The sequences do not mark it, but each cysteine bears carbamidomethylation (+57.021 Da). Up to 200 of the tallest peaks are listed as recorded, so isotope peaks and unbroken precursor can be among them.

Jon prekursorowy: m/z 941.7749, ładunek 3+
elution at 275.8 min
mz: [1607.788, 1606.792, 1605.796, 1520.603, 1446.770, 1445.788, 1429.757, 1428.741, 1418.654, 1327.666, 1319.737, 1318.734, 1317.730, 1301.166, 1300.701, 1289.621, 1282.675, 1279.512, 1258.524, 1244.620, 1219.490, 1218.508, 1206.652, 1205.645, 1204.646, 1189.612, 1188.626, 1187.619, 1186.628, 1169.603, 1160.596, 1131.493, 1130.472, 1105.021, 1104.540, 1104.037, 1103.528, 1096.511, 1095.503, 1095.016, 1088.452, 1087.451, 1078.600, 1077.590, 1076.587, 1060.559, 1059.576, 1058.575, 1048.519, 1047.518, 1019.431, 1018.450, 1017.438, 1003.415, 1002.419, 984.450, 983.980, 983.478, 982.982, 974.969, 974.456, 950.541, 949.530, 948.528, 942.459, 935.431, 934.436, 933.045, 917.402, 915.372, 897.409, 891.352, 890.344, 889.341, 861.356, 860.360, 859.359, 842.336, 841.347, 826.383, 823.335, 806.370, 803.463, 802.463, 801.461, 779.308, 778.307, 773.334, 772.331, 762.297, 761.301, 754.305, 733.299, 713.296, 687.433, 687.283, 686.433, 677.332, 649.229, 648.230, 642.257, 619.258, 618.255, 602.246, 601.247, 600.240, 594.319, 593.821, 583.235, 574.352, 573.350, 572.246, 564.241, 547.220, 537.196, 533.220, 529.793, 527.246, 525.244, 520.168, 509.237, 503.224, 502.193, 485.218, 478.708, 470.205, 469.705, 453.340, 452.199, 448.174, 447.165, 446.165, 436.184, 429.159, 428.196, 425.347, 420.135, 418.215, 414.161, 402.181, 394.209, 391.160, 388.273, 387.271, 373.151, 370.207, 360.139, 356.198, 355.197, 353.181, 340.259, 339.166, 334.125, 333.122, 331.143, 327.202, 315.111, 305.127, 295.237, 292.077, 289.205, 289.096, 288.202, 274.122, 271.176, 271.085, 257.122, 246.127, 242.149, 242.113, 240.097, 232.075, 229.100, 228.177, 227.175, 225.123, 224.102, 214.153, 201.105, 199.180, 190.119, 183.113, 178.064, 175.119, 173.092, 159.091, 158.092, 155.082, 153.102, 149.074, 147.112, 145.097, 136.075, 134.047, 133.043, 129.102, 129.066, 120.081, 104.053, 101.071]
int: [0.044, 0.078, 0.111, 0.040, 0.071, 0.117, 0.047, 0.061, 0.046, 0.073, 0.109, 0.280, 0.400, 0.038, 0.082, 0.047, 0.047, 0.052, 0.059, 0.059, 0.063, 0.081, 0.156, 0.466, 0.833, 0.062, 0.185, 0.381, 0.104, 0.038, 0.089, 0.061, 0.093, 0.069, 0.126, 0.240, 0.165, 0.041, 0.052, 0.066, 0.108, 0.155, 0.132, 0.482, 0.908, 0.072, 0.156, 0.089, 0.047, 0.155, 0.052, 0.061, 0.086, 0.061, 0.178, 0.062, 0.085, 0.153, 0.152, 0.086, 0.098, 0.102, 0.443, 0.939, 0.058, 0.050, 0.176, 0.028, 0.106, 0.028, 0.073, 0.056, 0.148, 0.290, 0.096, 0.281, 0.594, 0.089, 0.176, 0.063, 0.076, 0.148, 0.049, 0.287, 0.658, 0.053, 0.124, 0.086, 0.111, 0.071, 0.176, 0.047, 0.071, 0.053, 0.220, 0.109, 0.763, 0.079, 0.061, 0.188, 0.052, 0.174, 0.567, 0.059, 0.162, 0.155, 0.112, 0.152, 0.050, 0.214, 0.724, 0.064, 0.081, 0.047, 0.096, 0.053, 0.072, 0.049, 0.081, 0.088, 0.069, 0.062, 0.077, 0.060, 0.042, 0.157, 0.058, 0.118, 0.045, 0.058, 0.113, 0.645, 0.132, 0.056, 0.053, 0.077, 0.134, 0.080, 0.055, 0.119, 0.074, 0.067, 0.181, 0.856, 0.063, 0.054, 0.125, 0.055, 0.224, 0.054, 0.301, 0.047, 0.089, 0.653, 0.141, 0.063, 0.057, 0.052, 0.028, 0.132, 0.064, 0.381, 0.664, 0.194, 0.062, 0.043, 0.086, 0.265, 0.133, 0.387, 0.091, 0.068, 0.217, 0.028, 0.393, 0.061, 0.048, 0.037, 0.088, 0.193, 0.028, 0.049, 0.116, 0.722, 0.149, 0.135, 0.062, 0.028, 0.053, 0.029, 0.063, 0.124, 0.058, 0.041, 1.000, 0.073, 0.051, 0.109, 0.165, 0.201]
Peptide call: TACLGDPGSPMMCQLQQFDLWVLR (very strong, 99%)
Modifications: only the fixed ones; Chemical formula: C122H191N33O36S4; Calculated mass: 2822.3012 Da; Error: +0.6 ppm; Intensity explained: 71%; Protein match: Inactive serine protease 54 (PRSS54, Q6PEW0); Location: 215-238; Species: Homo sapiens; Neutral mass: 2822.303 Da
Labelled peaks: Q immonium = 101.071 | M immonium = 104.053 | F immonium = 120.081 | C(cam) immonium = 133.043 | C(cam) immonium M+1 = 134.047 | a2 = 145.097 | b2-H2O = 155.082 | y1-NH3 = 158.092 | W immonium = 159.091 | b2 = 173.092 | y1 = 175.119 | int(PM-CO) = 201.105 | int(QL-CO) = 214.153 | int(PGS-H2O) = 224.102 | int(PM) = 229.100 | int(AC) = 232.075 | int(PGS) = 242.113 | int(QL) = 242.149 | int(CL-CO) = 246.127 | int(QQ) = 257.122 | y2-NH3 = 271.176 | int(CL) = 274.122 | y2 = 288.202 | int(CQ) = 289.096 | y2 M+1 = 289.205 | int(MC) = 292.077 | a3 = 305.127 | b3-H2O = 315.111 | int(CLG) = 331.143 | b3 = 333.122 | b3 M+1 = 334.125 | int(PGSP) = 339.166 | int(PMM) = 360.139 | int(QLQ) = 370.207 | int(GSPM) = 373.151 | y3 = 387.271 | y3 M+1 = 388.273 | int(QFD) = 391.160 | int(CQL) = 402.181 | int(MCQ) = 420.135 | b4-H2O = 428.196 | int(PGSPM) = 470.205 | b5-H2O = 485.218 | b5 = 503.224 | int(PMMC) = 520.168 | y8-H2O²⁺ = 529.793 | int(MCQL) = 533.220 | y4 = 573.350 | y4 M+1 = 574.352 | y9-H2O²⁺ = 593.821 | y9-H2O²⁺ M+1 = 594.319 | b6-H2O = 600.240 | int(PGSPMM) = 601.247 | int(PGSPMM) M+1 = 602.246 | b6 = 618.255 | b6 M+1 = 619.258 | int(PMMCQ) = 648.230 | int(PMMCQ) M+1 = 649.229 | y5 = 686.433 | y5 M+1 = 687.433 | b8 = 772.331 | b8 M+1 = 773.334 | y6 = 801.461 | y6 M+1 = 802.463 | y6 M+2 = 803.463 | b9-H2O = 841.347 | b9 = 859.359 | b9 M+1 = 860.360 | b9 M+2 = 861.356 | y7 = 948.528 | y7 M+1 = 949.530 | y7 M+2 = 950.541 | y15²⁺ = 982.982 | y15²⁺ M+1 = 983.478 | y15²⁺ M+2 = 983.980 | y8-H2O = 1058.575 | y8 = 1076.587 | y8 M+1 = 1077.590 | y8 M+2 = 1078.600 | b11 = 1087.451 | b11 M+1 = 1088.452 | y18-NH3²⁺ = 1095.016 | y18²⁺ = 1103.528 | y18²⁺ M+1 = 1104.037 | y18²⁺ M+2 = 1104.540 | y9-H2O = 1186.628 | y9-NH3 = 1187.619 | y9-NH3 M+1 = 1188.626 | y9 = 1204.646 | y9 M+1 = 1205.645 | y9 M+2 = 1206.652 | y10-NH3 = 1300.701 | y10 = 1317.730 | y10 M+1 = 1318.734 | y10 M+2 = 1319.737 | y11 = 1445.788

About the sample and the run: Sample species: Homo sapiens. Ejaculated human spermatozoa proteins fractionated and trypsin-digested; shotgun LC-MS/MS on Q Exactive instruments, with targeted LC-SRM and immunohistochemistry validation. Recorded for this sample: material: ejaculated spermatozoa. Proteins were digested with trypsin. The fragments were produced by HCD.